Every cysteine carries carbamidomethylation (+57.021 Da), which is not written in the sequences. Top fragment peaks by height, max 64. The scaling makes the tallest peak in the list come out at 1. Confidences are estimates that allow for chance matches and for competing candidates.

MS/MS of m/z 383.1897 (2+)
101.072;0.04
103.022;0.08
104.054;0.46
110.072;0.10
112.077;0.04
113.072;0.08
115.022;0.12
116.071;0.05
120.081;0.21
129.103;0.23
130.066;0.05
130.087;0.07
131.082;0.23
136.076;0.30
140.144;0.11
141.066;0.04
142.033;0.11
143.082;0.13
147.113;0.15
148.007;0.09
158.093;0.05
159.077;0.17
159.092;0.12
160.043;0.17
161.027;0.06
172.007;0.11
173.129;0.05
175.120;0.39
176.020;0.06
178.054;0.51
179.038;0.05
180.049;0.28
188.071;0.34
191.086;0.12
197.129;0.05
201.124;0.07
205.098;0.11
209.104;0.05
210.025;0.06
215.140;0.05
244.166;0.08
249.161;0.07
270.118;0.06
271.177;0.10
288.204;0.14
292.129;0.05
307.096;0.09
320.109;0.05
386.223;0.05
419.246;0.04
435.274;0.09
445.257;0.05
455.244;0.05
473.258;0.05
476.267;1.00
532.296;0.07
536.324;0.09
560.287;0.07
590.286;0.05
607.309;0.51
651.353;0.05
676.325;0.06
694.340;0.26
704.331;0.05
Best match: ASMGMLR
Assignment confidence: very strong
Modifications: none
Chemical formula: C30H56N10O9S2
Precursor error: -3.2 ppm
Share of listed intensity explained: 41%
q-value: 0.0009
From protein: Rho GTPase-activating protein 5 (ARHGAP5, Q13017)
Location: 861-867
Stretches of unproven order: none
Annotated peaks:
* 476.27 = y4
* 607.31 = y5
* 104.05 = imm. M
* 175.12 = y1
* 694.34 = y6
* 131.08 = a2
* 159.08 = b2
* 288.20 = y2
* 271.18 = y2-NH3
* 676.33 = y6-H2O
* 590.29 = y5-NH3
* 158.09 = y1-NH3
* 320.11 = int(MGM)
* 141.07 = b2-H2O
* 419.25 = y3

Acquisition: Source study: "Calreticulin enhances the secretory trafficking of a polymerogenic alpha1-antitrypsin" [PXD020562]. The sample was prepared from Homo sapiens. Recorded for this sample: strain: Huh7.5; material: hepatoma cells; treatment: transfected with eYFP-ATZ; extract: GFP-Trap pull-down of eYFP-ATZ. The digestion used trypsin. Dissociation method: HCD.